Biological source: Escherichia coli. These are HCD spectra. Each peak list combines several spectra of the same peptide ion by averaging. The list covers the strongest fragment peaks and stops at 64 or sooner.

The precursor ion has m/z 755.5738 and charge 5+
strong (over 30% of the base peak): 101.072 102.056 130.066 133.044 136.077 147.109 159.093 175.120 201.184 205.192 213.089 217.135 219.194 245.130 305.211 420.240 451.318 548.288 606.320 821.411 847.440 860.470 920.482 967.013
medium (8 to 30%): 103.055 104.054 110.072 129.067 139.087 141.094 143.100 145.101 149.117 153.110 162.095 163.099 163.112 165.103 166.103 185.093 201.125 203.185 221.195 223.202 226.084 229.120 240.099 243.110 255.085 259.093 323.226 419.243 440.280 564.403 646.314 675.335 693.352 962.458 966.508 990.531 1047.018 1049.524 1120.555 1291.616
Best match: [iTRAQ8plex]-DWSQVEQNPFFC[Carbamidomethyl]PDPDK[iTRAQ8plex]IDALDELMR - 99%
Mods: an iTRAQ 8-plex tag on the N-terminus, carbamidomethylation on C12 and an iTRAQ 8-plex tag on K17 | Formula: C153[13C]14H253N41[15N]2O52S2 | Intensity explained: 42% | Bond coverage: 14 of 25 | Protein's organism: Escherichia coli
Peaks accounted for: Q immonium 101.072, E immonium 102.056, M immonium 104.054, C(cam) immonium 133.044, W immonium 159.093, y1 175.120, tag ion 305.211, y3 419.243, b1 420.240, y4 548.288, b2 606.320, b3-H2O 675.335, b3 693.352, b4 821.411, y7 847.440, y12^2 860.470, b5 920.482, y8 962.458, y14^2 966.508, y14^2 isotope 967.013, b6 1049.524, b8 1291.616